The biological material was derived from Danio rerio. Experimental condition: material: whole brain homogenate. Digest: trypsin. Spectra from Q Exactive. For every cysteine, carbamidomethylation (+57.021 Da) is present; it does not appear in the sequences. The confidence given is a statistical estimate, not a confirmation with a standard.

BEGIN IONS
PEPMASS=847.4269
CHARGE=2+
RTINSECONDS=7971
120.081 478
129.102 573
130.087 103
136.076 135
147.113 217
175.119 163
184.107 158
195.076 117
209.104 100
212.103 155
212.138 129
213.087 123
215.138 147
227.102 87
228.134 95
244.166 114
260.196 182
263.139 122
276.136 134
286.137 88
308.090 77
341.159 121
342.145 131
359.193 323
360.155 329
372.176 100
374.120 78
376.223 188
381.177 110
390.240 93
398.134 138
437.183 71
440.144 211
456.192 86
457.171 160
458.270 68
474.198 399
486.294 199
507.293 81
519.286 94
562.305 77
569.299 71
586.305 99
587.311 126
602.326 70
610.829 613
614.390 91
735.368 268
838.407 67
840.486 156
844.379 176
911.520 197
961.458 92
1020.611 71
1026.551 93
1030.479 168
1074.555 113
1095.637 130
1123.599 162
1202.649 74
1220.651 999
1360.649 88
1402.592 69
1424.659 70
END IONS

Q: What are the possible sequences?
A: NPFDPPDAPEKPEIK, very high

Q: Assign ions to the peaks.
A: 120.081 immonium F; 129.102 y1-H2O; 130.087 y1-NH3; 147.113 y1; 184.107 a2; 195.076 b2-NH3; 212.103 b2; 213.087 internal-DP; 227.102 internal-PE; 260.196 y2; 341.159 b3-H2O; 342.145 b3-NH3; 360.155 internal-PFD; 381.177 internal-PPDA; 456.192 b4-H2O; 457.171 b4-NH3; 474.198 b4; 486.294 y4; 562.305 y10^2; 610.829 y11^2; 614.390 y5; 840.486 y7; 911.520 y8; 1026.551 y9; 1123.599 y10; 1202.649 y11-H2O; 1220.651 y11

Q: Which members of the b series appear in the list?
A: b2 and b4.